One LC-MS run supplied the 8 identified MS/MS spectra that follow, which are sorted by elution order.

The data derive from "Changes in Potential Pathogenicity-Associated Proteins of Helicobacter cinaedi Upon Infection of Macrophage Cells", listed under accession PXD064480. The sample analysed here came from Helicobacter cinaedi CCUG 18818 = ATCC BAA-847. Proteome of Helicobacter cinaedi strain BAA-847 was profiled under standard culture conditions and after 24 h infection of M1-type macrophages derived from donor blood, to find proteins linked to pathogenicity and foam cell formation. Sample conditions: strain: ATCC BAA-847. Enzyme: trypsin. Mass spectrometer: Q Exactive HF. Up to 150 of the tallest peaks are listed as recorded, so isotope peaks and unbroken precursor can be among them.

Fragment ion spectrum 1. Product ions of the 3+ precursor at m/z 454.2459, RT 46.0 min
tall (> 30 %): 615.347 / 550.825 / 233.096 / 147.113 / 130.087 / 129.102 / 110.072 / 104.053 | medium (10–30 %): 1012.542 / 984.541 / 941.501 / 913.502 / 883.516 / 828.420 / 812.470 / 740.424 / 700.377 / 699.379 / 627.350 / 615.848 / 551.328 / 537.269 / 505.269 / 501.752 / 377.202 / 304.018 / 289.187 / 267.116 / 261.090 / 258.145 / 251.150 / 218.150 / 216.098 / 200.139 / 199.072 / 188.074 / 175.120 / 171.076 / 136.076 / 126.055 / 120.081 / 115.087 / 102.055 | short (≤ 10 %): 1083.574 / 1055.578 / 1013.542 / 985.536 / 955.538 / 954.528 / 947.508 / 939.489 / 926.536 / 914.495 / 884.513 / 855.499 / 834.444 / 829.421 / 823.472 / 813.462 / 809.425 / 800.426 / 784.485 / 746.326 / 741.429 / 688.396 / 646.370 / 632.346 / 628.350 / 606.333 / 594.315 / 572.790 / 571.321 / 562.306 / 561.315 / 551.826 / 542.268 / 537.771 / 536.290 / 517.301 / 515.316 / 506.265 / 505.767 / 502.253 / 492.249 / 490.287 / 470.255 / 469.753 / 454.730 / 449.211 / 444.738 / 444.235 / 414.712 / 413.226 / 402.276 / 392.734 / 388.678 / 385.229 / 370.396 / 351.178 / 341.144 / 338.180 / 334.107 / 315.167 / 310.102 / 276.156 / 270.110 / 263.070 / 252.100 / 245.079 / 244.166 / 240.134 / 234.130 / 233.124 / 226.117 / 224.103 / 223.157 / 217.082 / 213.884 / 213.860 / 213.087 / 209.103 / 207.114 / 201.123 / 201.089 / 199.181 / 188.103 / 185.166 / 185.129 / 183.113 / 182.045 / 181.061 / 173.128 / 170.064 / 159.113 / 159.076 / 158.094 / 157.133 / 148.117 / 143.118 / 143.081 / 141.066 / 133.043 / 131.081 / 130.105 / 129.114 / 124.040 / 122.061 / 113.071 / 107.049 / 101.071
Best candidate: MEALRTEQIAAK (confidence 99%)
Share of listed intensity explained: 33% | Taxon: Helicobacter cinaedi | Stretches of unproven order: A3-I9
Fragment assignments: 147.113 y1+ +K, 218.150 y2+ +A, 289.187 y3+ +A, 550.825 y10++, 615.347 y11++ +E, 261.090 b2+ +ME, 129.102 y1-H2O+, 130.087 y1-NH3+, 200.139 y2-H2O+, 201.123 y2-NH3+, 233.096 a2+, 101.071 Q immonium, 102.055 E immonium, 104.053 M immonium, 129.114 R immonium, 130.105 y1-H2O+ 13C, 148.117 y1+ 13C, 551.328 y10++ 13C, 551.826 y10++ 13C2, 615.848 y11++ 13C

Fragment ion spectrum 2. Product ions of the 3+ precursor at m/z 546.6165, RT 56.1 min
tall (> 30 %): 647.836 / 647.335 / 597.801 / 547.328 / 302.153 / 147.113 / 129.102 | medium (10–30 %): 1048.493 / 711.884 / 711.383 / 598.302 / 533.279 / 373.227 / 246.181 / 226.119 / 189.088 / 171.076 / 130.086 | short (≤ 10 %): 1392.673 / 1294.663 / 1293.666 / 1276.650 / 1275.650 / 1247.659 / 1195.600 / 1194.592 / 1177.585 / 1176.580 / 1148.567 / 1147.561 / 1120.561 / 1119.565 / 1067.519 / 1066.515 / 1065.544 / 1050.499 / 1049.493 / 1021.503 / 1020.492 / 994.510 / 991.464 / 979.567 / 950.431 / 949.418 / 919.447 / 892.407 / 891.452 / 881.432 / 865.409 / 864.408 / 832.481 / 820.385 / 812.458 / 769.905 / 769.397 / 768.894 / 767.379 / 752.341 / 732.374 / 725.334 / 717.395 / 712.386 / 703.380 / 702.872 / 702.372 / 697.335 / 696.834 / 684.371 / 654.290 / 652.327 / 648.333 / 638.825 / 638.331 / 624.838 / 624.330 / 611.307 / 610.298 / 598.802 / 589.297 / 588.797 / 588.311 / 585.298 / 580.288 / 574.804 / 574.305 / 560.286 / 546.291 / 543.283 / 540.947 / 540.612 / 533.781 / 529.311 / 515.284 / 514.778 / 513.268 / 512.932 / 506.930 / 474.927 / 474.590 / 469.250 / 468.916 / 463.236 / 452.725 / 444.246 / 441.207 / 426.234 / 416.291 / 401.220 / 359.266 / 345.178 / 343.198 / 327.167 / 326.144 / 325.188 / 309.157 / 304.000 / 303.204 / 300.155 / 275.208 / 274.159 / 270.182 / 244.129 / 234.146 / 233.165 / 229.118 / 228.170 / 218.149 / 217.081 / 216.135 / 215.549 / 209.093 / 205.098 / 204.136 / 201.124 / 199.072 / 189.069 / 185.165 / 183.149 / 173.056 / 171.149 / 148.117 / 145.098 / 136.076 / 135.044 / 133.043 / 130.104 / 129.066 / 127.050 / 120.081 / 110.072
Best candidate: TDKVEAIRDFC[+57.0215]GVK (confidence 99%)
Share of listed intensity explained: 58% | Taxon: Helicobacter cinaedi | Stretches of unproven order: none
Fragment assignments: 147.113 y1+ +K, 246.181 y2+ +V, 303.204 y3+ +G, 463.236 y4+ +C[+57.0215], 610.298 y5+ +F, 725.334 y6+ +D, 881.432 y7+ +R, 994.510 y8+ +I, 1065.544 y9+ +A, 533.279 y9++, 1194.592 y10+ +E, 597.801 y10++, 1293.666 y11+ +V, 647.335 y11++, 711.383 y12++ +K, 474.590 y12+++, 768.894 y13++ +D, 512.932 y13+++, 217.081 b2+ +TD, 345.178 b3+ +K, 444.246 b4+ +V, 514.778 b9++, 588.311 b10++ +F, 1392.673 b12+ +C[+57.0215]G, 696.834 b12++, 129.102 y1-H2O+, 130.086 y1-NH3+, 228.170 y2-H2O+, 864.408 y7-NH3+, 1176.580 y10-H2O+, 588.797 y10-H2O++, 1275.650 y11-H2O+, 1276.650 y11-NH3+, 638.331 y11-H2O++, 702.372 y12-H2O++, 702.872 y12-NH3++, 199.072 b2-H2O+, 327.167 b3-H2O+, 426.234 b4-H2O+, 189.088 a2+, 540.612 prec-H2O+++, 201.124 int VE-CO, 216.135 int DK-CO, 229.118 int VE, 244.129 int DK, 300.155 int VEA, 343.198 int DKV, 120.081 F immonium, 133.043 C(cam) immonium, 130.104 y1-H2O+ 13C, 148.117 y1+ 13C, 474.927 y12+++ 13C, 513.268 y13+++ 13C, 515.284 b9++ 13C, 533.781 y9++ 13C, 540.947 prec-H2O+++ 13C, 589.297 y10-H2O++ 13C, 598.302 y10++ 13C, 598.802 y10++ 13C2, 611.307 y5+ 13C, 647.836 y11++ 13C, 648.333 y11++ 13C2, 697.335 b12++ 13C, 711.884 y12++ 13C, 712.386 y12++ 13C2, 769.397 y13++ 13C, 769.905 y13++ 13C2, 865.409 y7-NH3+ 13C, 1177.585 y10-H2O+ 13C, 1195.600 y10+ 13C, 1294.663 y11+ 13C

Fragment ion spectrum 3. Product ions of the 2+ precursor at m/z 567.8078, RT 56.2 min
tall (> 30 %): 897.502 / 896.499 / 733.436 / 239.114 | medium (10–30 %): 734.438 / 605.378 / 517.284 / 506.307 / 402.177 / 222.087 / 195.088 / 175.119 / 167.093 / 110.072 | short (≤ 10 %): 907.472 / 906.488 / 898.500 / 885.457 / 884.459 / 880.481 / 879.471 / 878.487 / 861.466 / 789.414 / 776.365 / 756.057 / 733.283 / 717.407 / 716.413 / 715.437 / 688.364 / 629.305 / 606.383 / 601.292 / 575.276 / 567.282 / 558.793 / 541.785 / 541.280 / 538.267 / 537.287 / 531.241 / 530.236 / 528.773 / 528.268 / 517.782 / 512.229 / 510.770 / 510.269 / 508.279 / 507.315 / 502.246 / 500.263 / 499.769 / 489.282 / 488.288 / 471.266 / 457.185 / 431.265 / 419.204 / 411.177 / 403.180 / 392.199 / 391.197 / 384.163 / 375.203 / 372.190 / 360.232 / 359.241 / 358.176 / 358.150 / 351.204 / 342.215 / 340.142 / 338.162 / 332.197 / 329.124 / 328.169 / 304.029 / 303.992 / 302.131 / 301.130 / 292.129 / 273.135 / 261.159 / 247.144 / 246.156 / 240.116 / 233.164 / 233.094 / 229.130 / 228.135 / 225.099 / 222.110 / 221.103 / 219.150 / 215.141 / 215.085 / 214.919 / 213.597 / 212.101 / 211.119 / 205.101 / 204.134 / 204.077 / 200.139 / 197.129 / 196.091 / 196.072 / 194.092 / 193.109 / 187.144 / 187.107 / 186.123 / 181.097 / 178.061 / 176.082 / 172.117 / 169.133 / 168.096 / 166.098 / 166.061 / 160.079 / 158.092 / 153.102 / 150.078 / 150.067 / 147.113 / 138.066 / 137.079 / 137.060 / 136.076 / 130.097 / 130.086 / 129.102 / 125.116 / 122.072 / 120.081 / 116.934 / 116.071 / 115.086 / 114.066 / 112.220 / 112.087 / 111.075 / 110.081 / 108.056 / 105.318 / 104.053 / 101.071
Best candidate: THYQVFLAR (confidence 99%)
Share of listed intensity explained: 71% | Taxon: Helicobacter cinaedi | Stretches of unproven order: none
Fragment assignments: 175.119 y1+ +R, 246.156 y2+ +A, 359.241 y3+ +L, 506.307 y4+ +F, 605.378 y5+ +V, 733.436 y6+ +Q, 896.499 y7+ +Y, 517.284 y8++ +H, 239.114 b2+ +TH, 402.177 b3+ +Y, 530.236 b4+ +Q, 629.305 b5+ +V, 158.092 y1-NH3+, 229.130 y2-NH3+, 342.215 y3-NH3+, 489.282 y4-NH3+, 716.413 y6-NH3+, 879.471 y7-NH3+, 221.103 b2-H2O+, 384.163 b3-H2O+, 512.229 b4-H2O+, 211.119 a2+, 200.139 int QV-CO, 219.150 int VF-CO, 228.135 int QV, 233.164 int FL-CO, 247.144 int VF, 261.159 int FL, 273.135 int HY-CO, 292.129 int YQ, 301.130 int HY, 332.197 int FLA, 375.203 int QVF, 391.197 int YQV, 431.265 int VFLA, 488.288 int QVFL, 538.267 int YQVF, 101.071 Q immonium, 110.072 H immonium, 112.087 R-NH3 immonium, 120.081 F immonium, 136.076 Y immonium, 111.075 H immonium 13C, 137.079 Y immonium 13C, 240.116 b2+ 13C, 302.131 int HY 13C, 392.199 int YQV 13C, 403.180 b3+ 13C, 507.315 y4+ 13C, 517.782 y8++ 13C, 531.241 b4+ 13C, 606.383 y5+ 13C, 734.438 y6+ 13C, 880.481 y7-NH3+ 13C, 897.502 y7+ 13C, 898.500 y7+ 13C2

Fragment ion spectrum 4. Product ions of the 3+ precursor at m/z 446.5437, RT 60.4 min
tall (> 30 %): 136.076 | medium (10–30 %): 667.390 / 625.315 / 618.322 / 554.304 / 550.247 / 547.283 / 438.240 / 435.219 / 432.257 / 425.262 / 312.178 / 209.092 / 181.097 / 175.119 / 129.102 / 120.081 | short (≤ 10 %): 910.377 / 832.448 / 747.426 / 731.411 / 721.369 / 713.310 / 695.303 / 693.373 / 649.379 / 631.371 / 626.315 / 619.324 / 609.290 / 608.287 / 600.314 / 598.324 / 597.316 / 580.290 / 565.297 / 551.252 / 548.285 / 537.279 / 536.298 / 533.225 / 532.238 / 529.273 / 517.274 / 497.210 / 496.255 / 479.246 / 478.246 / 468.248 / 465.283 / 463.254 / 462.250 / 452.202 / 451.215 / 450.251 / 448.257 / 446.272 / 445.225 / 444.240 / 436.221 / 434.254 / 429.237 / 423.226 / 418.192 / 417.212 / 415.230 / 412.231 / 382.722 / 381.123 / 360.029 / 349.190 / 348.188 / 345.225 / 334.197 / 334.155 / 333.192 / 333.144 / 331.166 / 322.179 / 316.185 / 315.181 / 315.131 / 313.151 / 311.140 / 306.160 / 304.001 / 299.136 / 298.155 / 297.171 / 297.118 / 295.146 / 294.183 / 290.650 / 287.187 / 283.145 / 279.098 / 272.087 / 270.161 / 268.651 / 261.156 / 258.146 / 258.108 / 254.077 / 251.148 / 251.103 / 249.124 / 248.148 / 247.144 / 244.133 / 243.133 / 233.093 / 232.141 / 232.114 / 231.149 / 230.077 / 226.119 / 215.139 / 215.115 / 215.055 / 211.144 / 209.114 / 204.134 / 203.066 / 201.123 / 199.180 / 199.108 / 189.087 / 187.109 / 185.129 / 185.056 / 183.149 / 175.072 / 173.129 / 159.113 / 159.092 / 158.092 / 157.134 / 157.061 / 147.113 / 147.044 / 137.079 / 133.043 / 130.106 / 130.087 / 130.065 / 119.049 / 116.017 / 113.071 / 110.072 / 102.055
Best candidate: KWFYYDSSNK (confidence 99%)
Share of listed intensity explained: 44% | Stretches of unproven order: K1-W2
Fragment assignments: 147.113 y1+ +K, 261.156 y2+ +N, 348.188 y3+ +S, 435.219 y4+ +S, 550.247 y5+ +D, 713.310 y6+ +Y, 315.181 b2+ +KW, 158.092 b2++, 462.250 b3+ +F, 625.315 b4+ +Y, 452.202 b6++ +YD, 129.102 y1-H2O+, 130.087 y1-NH3+, 331.166 y3-NH3+, 417.212 y4-H2O+, 418.192 y4-NH3+, 532.238 y5-H2O+, 533.225 y5-NH3+, 695.303 y6-H2O+, 297.171 b2-H2O+, 298.155 b2-NH3+, 444.240 b3-H2O+, 608.287 b4-NH3+, 287.187 a2+, 434.254 a3+, 597.316 a4+, 120.081 F immonium, 136.076 Y immonium, 159.092 W immonium, 130.106 y1-H2O+ 13C, 137.079 Y immonium 13C, 316.185 b2+ 13C, 349.190 y3+ 13C, 436.221 y4+ 13C, 463.254 b3+ 13C, 551.252 y5+ 13C, 598.324 a4+ 13C, 609.290 b4-NH3+ 13C, 626.315 b4+ 13C
Looks chimeric with: KVGYC[+57.0215]IADSLGR (3+), giving 175.119 y1+, 232.141 y2+, 345.225 y3+, 432.257 y4+, 448.257 b4+, 547.283 y5+, 618.322 y6+, 721.369 b6+, 731.411 y7+

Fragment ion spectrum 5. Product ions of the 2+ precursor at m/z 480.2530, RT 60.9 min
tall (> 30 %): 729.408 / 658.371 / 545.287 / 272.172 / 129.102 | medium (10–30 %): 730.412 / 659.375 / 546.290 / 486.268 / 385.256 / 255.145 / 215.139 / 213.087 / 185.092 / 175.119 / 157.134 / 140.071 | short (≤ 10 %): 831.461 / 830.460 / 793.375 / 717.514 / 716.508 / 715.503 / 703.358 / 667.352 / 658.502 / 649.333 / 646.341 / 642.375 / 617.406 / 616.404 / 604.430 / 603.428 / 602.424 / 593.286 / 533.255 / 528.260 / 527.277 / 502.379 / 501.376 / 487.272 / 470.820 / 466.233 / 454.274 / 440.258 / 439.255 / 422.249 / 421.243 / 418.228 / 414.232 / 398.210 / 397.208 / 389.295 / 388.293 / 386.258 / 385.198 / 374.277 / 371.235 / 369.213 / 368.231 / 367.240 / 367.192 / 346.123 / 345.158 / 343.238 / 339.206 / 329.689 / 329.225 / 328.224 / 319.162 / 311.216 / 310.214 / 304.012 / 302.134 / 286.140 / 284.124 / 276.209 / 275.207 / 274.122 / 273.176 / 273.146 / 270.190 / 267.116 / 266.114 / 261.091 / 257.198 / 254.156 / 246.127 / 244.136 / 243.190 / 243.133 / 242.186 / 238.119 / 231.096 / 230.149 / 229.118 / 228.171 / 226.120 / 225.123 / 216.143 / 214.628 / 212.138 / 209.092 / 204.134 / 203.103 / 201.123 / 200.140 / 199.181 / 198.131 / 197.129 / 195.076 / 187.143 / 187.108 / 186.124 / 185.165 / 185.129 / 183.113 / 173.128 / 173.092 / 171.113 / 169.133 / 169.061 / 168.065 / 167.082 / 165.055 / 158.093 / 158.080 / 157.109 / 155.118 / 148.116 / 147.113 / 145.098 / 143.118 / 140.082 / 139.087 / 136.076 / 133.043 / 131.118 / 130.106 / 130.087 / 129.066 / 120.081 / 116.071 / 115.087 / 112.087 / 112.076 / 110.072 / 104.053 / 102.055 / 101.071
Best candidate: ETALC[+57.0215]IPR (confidence 99%)
Share of listed intensity explained: 55% | Taxon: Helicobacter cinaedi | Stretches of unproven order: none
Fragment assignments: 175.119 y1+ +R, 272.172 y2+ +P, 385.256 y3+ +I, 545.287 y4+ +C[+57.0215], 273.146 y4++, 658.371 y5+ +L, 329.689 y5++, 729.408 y6+ +A, 830.460 y7+ +T, 231.096 b2+ +ET, 302.134 b3+ +A, 157.109 y1-H2O+, 158.093 y1-NH3+, 255.145 y2-NH3+, 368.231 y3-NH3+, 527.277 y4-H2O+, 528.260 y4-NH3+, 213.087 b2-H2O+, 284.124 b3-H2O+, 397.208 b4-H2O+, 102.055 a1+, 203.103 a2+, 145.098 int TA-CO, 157.134 int AL-CO, 173.092 int TA, 185.129 int AL, 246.127 int LC[+57.0215]-CO, 274.122 int LC[+57.0215], 345.158 int ALC[+57.0215], 112.087 R-NH3 immonium, 133.043 C(cam) immonium, 273.176 y2+ 13C, 386.258 y3+ 13C, 398.210 b4-H2O+ 13C, 546.290 y4+ 13C, 659.375 y5+ 13C, 730.412 y6+ 13C, 831.461 y7+ 13C

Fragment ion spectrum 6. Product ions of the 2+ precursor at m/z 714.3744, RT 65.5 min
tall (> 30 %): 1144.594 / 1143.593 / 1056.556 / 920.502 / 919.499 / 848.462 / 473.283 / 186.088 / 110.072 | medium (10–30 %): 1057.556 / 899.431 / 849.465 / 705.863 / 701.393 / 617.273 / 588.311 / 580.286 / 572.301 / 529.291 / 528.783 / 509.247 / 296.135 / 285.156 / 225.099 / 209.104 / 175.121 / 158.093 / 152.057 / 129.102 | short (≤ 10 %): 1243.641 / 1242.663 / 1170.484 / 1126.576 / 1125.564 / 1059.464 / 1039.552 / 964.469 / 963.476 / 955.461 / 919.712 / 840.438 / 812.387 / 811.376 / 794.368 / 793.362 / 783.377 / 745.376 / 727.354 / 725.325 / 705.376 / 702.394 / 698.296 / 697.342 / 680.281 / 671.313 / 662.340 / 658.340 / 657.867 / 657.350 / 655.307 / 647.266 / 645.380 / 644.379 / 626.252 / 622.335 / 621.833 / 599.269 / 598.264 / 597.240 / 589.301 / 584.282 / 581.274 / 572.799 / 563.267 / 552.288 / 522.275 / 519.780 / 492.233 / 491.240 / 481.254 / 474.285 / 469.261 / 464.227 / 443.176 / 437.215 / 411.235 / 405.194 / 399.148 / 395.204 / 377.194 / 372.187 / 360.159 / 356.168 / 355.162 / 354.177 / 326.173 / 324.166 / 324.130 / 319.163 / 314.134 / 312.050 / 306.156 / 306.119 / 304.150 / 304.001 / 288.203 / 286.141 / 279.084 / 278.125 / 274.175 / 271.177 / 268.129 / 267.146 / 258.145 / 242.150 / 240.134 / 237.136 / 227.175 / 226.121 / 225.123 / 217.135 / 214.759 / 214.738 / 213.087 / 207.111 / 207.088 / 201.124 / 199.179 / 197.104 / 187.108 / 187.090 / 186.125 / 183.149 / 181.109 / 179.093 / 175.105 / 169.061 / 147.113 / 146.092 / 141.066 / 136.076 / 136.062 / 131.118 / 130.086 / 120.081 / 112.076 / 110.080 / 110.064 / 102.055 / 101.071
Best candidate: NAVSHAFIDGGALR (confidence 99%)
Share of listed intensity explained: 70% | Taxon: Helicobacter cinaedi | Stretches of unproven order: G10-A12
Fragment assignments: 175.121 y1+ +R, 288.203 y2+ +L, 473.283 y5+ +GGA, 588.311 y6+ +D, 701.393 y7+ +I, 848.462 y8+ +F, 919.499 y9+ +A, 1056.556 y10+ +H, 528.783 y10++, 1143.593 y11+ +S, 572.301 y11++, 1242.663 y12+ +V, 621.833 y12++, 657.350 y13++ +A, 186.088 b2+ +NA, 285.156 b3+ +V, 372.187 b4+ +S, 509.247 b5+ +H, 580.286 b6+ +A, 727.354 b7+ +F, 840.438 b8+ +I, 955.461 b9+ +D, 271.177 y2-NH3+, 519.780 y10-H2O++, 169.061 b2-NH3+, 267.146 b3-H2O+, 268.129 b3-NH3+, 354.177 b4-H2O+, 355.162 b4-NH3+, 491.240 b5-H2O+, 158.093 a2+, 481.254 a5+, 552.288 a6+, 705.863 prec-NH3++, 181.109 int HA-CO, 187.108 int VS, 197.104 int SH-CO, 207.088 int SH-H2O, 209.104 int HA, 225.099 int SH, 240.134 int AVS-H2O, 242.150 int GAL, 258.145 int AVS, 278.125 int SHA-H2O, 286.141 int IDG, 296.135 int SHA, 306.156 int VSH-H2O, 324.166 int VSH, 395.204 int AVSH, 110.072 H immonium, 120.081 F immonium, 187.090 b2+ 13C, 474.285 y5+ 13C, 572.799 y11++ 13C, 622.335 y12++ 13C, 702.394 y7+ 13C, 849.465 y8+ 13C, 920.502 y9+ 13C, 1057.556 y10+ 13C, 1144.594 y11+ 13C

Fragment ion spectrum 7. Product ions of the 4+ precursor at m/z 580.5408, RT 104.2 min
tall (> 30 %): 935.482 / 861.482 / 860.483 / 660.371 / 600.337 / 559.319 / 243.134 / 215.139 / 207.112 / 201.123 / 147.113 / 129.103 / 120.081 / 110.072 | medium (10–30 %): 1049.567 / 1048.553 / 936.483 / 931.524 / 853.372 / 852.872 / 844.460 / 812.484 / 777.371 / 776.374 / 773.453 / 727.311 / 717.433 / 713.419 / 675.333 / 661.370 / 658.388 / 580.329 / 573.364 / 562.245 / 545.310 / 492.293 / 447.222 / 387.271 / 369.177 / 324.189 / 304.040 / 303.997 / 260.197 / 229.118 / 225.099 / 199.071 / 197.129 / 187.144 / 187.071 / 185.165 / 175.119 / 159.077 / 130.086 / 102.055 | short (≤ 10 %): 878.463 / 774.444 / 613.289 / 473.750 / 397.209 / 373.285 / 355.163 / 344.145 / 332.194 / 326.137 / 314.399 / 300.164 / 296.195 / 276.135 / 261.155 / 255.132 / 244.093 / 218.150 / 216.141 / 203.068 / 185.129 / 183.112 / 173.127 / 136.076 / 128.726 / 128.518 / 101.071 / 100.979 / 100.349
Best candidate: LESFQSHFASHLGFENDLLK (confidence 90%)
Share of listed intensity explained: 33% | Taxon: Helicobacter cinaedi | Stretches of unproven order: L1-E2, S3-L12, F14-D17
Fragment assignments: 147.113 y1+ +K, 260.197 y2+ +L, 373.285 y3+ +L, 187.144 y3++, 878.463 y7+, 935.482 y8+ +G, 243.134 b2+ +LE, 129.103 y1-H2O+, 130.086 y1-NH3+, 215.139 a2+, 447.222 int LGFE, 101.071 Q immonium, 102.055 E immonium, 110.072 H immonium, 120.081 F immonium, 216.141 a2+ 13C, 936.483 y8+ 13C

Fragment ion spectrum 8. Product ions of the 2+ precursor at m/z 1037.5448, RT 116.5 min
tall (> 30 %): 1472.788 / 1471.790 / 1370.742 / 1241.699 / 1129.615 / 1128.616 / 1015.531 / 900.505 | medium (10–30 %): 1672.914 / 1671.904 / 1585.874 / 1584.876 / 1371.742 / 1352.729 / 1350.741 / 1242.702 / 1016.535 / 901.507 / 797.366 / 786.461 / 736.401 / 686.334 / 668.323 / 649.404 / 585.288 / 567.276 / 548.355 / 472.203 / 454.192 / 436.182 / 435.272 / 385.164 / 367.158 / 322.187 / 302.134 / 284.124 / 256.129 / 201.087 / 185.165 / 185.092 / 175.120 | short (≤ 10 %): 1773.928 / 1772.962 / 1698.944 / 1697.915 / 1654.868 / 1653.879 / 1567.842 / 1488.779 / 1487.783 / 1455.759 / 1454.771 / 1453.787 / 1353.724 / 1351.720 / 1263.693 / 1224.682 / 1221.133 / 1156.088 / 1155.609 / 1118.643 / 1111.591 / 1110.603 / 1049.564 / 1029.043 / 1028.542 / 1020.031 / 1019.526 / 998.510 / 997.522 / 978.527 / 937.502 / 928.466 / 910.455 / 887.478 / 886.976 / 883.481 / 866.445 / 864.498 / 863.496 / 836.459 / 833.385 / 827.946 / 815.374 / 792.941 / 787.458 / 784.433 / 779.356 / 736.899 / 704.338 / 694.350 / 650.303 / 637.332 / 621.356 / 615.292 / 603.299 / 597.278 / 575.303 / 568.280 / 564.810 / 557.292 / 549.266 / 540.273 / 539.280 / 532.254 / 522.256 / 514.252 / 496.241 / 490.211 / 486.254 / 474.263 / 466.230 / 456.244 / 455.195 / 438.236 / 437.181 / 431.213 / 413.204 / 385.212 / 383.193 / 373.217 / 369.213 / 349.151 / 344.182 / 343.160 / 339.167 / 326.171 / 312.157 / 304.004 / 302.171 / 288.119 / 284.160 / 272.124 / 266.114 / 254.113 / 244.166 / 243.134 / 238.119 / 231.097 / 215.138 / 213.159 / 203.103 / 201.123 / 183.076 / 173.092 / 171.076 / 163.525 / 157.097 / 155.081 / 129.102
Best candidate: EATTSLTEILDNHTLLFR (confidence 99%)
Share of listed intensity explained: 72% | Taxon: Helicobacter cinaedi | Stretches of unproven order: E1-A2
Fragment assignments: 175.120 y1+ +R, 322.187 y2+ +F, 435.272 y3+ +L, 548.355 y4+ +L, 649.404 y5+ +T, 786.461 y6+ +H, 900.505 y7+ +N, 1015.531 y8+ +D, 1128.616 y9+ +L, 564.810 y9++, 1241.699 y10+ +I, 621.356 y10++, 1370.742 y11+ +E, 1471.790 y12+ +T, 736.401 y12++, 1584.876 y13+ +L, 792.941 y13++, 1671.904 y14+ +S, 836.459 y14++, 1772.962 y15+ +T, 886.976 y15++, 937.502 y16++ +T, 201.087 b2+ +EA, 302.134 b3+ +T, 490.211 b5+ +TS, 603.299 b6+ +L, 833.385 b8+ +TE, 883.481 y7-NH3+, 997.522 y8-H2O+, 998.510 y8-NH3+, 1110.603 y9-H2O+, 1111.591 y9-NH3+, 1224.682 y10-NH3+, 1352.729 y11-H2O+, 1453.787 y12-H2O+, 1454.771 y12-NH3+, 1567.842 y13-NH3+, 784.433 y13-NH3++, 827.946 y14-NH3++, 183.076 b2-H2O+, 284.124 b3-H2O+, 472.203 b5-H2O+, 585.288 b6-H2O+, 686.334 b7-H2O+, 815.374 b8-H2O+, 928.466 b9-H2O+, 173.092 a2+, 575.303 a6+, 1028.542 prec-H2O++, 185.092 int TT-H2O, 201.123 int SL, 203.103 int TT, 215.138 int LT, 231.097 int TE, 243.134 int EI, 284.160 int TSL-H2O, 302.171 int TSL, 326.171 int LTE-H2O, 343.160 int LDN, 344.182 int LTE, 431.213 int SLTE, 456.244 int ILDN, 736.899 y12++ 13C, 787.458 y6+ 13C, 887.478 y15++ 13C, 901.507 y7+ 13C, 1016.535 y8+ 13C, 1029.043 prec-H2O++ 13C, 1129.615 y9+ 13C, 1242.702 y10+ 13C, 1353.724 y11-H2O+ 13C, 1371.742 y11+ 13C, 1472.788 y12+ 13C, 1585.874 y13+ 13C, 1672.914 y14+ 13C
Looks chimeric with: VISSVNALQNSVSNPLHSTIADLIYTPTR (3+), giving 213.159 b2+, 373.217 y3+, 474.263 y4+, 637.332 y5+, 863.496 y7+, 978.527 y8+, 1049.564 y9+, 1263.693 y11+, 1487.783 y13+, 1697.915 y15+